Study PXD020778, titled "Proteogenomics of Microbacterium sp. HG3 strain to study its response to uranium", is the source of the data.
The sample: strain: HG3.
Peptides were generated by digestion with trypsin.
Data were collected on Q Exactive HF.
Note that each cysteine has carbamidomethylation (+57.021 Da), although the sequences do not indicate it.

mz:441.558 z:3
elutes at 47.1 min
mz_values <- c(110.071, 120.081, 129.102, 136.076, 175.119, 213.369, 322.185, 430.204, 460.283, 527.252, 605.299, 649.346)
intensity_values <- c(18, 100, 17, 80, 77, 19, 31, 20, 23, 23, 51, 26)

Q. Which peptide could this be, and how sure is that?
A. SARDPFNNVFR (99%)

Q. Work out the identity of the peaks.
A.
175.119: y1
322.185: y2
649.346: y5
430.204: b4
527.252: b5
120.081: immonium F

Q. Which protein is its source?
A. Uncharacterized protein (PWF71_17380, A0AAJ6AN85, Microbacterium maritypicum), residues 189 to 199; number of other genes with the same peptide: 2.

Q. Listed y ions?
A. y1, y2 and y5.

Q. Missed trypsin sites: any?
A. Yes, 1; the enzyme did not cut after R3.

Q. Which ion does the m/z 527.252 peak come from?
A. m/z 527.252, ion b5, the first 5 residues (SARDP), charge 1+.